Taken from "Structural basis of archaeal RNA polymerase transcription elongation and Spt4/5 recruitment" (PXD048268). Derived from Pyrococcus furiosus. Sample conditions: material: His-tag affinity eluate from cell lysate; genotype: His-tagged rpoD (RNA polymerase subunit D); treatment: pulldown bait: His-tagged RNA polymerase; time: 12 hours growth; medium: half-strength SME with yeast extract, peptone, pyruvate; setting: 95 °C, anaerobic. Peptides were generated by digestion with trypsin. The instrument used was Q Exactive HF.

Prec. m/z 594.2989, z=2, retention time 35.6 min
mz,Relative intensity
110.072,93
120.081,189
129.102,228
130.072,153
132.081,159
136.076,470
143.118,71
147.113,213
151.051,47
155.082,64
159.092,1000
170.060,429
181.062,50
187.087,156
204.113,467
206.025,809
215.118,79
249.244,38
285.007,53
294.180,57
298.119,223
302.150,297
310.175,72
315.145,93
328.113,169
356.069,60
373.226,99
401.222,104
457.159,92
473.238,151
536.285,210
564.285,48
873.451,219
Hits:
#1 WQPGFVYYK, secure
Modifications: none; Cleavages seen: 4 of 8; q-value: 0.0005; Source protein: DNA-directed RNA polymerase subunit Rpo3 (rpo3, Q8U0E4); Position in protein: 148-156; Organism: Pyrococcus furiosus; Order taken from the database: W1-Q2, P3-V6
Peak assignments: immonium F 120.081; y(1)-H2O 129.102; immonium Y 136.076; y(1) 147.113; immonium W 159.092; b(2)-NH3 298.119; int PGF 302.150; y(2) 310.175; b(2) 315.145; y(3) 473.238; y(7) 873.451